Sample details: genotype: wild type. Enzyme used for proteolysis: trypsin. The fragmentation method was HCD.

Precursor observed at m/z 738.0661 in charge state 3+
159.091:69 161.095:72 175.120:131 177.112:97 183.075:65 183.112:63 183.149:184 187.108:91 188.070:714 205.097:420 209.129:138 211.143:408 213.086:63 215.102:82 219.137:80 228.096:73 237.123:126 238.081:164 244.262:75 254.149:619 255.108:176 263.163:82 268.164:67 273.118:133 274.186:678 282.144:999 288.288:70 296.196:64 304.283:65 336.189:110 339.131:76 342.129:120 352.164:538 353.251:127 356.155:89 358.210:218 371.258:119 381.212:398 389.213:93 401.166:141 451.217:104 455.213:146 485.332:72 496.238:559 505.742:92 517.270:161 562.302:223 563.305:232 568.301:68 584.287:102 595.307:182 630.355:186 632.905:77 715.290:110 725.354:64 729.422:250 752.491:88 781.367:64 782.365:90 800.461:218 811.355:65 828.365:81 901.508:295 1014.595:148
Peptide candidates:
* (cam)-NTTPDELLSAVLTAVLQDVR 0.70
Annotated peaks: 175.120 is y1, 274.186 is y2, 389.213 is y3, 517.270 is y4, 630.355 is y5, 729.422 is y6, 800.461 is y7, 901.508 is y8, 1014.595 is y9, 273.118 is b2, 715.290 is b6, 828.365 is b7, 255.108 is b2-H2O, 356.155 is b3-H2O, 342.129 is internal-PDE, 455.213 is internal-PDEL